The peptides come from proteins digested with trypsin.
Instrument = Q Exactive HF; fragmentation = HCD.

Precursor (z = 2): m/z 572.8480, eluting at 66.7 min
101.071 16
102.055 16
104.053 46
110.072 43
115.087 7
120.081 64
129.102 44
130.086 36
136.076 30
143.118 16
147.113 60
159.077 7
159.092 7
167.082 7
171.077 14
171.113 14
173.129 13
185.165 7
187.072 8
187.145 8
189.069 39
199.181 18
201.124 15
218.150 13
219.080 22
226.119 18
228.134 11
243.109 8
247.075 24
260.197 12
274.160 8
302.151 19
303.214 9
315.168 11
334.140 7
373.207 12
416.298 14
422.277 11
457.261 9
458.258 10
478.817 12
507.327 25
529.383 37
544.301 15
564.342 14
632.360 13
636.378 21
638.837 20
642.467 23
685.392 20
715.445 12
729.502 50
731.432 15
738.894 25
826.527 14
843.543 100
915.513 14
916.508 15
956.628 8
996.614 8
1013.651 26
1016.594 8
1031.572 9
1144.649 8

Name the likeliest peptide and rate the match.
1. MGINSILLRK [very high, 99%]

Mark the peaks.
147.113 [y1], 303.214 [y2], 416.298 [y3], 529.383 [y4], 642.467 [y5], 729.502 [y6], 843.543 [y7], 422.277 [y7^2], 956.628 [y8], 478.817 [y8^2], 1013.651 [y9], 507.327 [y9^2], 189.069 [b2], 302.151 [b3], 129.102 [y1-H2O], 130.086 [y1-NH3], 996.614 [y9-NH3], 274.160 [a3], 143.118 [internal-GI-CO], 171.113 [internal-GI], 173.129 [internal-SI-CO], 201.124 [internal-SI], 228.134 [internal-IN], 315.168 [internal-INS], 104.053 [imm M]

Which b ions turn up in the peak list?
b2 and b3.

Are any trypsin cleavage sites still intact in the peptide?
The chain stayed uncut after R9, which makes 1.